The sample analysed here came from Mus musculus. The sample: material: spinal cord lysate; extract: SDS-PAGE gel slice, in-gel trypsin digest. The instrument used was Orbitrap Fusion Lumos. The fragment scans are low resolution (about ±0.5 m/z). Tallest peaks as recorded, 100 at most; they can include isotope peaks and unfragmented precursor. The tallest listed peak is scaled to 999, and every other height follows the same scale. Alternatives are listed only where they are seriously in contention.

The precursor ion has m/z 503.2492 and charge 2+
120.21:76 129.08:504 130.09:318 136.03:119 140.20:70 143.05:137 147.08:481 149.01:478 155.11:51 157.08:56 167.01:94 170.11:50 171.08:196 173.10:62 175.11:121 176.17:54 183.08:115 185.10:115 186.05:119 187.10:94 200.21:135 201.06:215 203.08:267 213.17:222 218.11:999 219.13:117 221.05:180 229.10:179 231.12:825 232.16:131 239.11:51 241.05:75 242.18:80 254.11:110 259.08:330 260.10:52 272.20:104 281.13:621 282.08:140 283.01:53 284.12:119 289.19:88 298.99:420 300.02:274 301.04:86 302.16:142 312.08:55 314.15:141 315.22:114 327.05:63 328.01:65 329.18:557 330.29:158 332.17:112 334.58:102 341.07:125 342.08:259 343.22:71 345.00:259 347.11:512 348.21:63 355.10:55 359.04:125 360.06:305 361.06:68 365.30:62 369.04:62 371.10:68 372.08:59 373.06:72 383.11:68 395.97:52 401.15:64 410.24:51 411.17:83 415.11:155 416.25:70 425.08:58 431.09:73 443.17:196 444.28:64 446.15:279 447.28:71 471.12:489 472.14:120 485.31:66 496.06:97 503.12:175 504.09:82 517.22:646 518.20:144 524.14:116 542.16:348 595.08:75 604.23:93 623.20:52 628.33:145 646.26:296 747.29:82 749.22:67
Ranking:
1) [Dehydrated]-EFTEAVEAK: high, 99%
Molecular formula: C45H68N10O16 | Precursor mass error: +2.4 ppm | Intensity explained: 42% | Observed mass: 1004.484 Da | Order not shown by the fragments: E1-F2
Marked peaks: y2 at 218.11, a2 at 231.12, y5 at 517.22, y3 at 347.11, y1-H2O at 129.08, b4-H2O at 471.12, y1 at 147.08, b5-H2O at 542.16, b2 at 259.08, b3 at 360.06, y6 at 646.26, y4 at 446.15, b3-H2O at 342.08, y2-NH3 at 201.06, y5 isotope at 518.20, b4-H2O isotope at 472.14, a3 at 332.17, y7 at 747.29, b2-H2O at 241.05, y4 isotope at 447.28, b3 isotope at 361.06